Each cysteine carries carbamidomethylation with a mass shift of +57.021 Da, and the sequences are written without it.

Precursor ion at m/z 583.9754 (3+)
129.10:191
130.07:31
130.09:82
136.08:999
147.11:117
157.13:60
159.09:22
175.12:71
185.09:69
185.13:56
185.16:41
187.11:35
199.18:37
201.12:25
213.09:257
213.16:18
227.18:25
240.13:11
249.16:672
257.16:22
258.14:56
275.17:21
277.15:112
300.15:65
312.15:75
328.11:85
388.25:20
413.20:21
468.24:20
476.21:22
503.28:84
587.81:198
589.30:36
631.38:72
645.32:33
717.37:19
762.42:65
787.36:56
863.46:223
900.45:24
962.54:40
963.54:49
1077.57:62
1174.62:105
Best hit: YILADPDVTMKDIQK 99%
Modified residues: none
Elemental formula: C78H128N18O25S
Precursor mass error: +1.4 ppm
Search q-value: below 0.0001
Residues whose order the peaks leave open: Y1-I2, L3-A4
Annotated peaks:
129.10:191 = y1-H2O
130.07:31 = unassigned
130.09:82 = y1-NH3
136.08:999 = Imm-Y
147.11:117 = y1
157.13:60 = internal LA-CO
159.09:22 = unassigned
175.12:71 = unassigned
185.09:69 = internal DP-CO
185.13:56 = internal LA
185.16:41 = unassigned
187.11:35 = unassigned
199.18:37 = internal IL-CO
201.12:25 = internal VT
213.09:257 = internal DP
213.16:18 = unassigned
227.18:25 = internal IL
240.13:11 = unassigned
249.16:672 = a2
257.16:22 = y2-H2O
258.14:56 = y2-NH3
275.17:21 = y2
277.15:112 = b2
300.15:65 = internal LAD
312.15:75 = internal PDV
328.11:85 = internal DPD
388.25:20 = y3
413.20:21 = internal PDVT
468.24:20 = unassigned
476.21:22 = internal TMKD
503.28:84 = y4
587.81:198 = y10++
589.30:36 = unassigned
631.38:72 = y5
645.32:33 = y11++
717.37:19 = unassigned
762.42:65 = y6
787.36:56 = unassigned
863.46:223 = y7
900.45:24 = unassigned
962.54:40 = y8
963.54:49 = unassigned
1077.57:62 = y9
1174.62:105 = y10

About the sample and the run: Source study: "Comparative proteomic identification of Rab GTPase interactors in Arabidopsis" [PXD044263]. organism=Arabidopsis thaliana. Recorded for this sample: strain: Col-0; material: roots; treatment: naphthyl acetic acid; dose: 5 µM; time: 3 days after treatment (17 days growth); medium: 0.3x Murashige and Skoog, 1% sucrose, liquid; extract: anti-GFP co-immunoprecipitation of crosslinked microsomes. Digestion: trypsin. Note that the instrument was Q Exactive.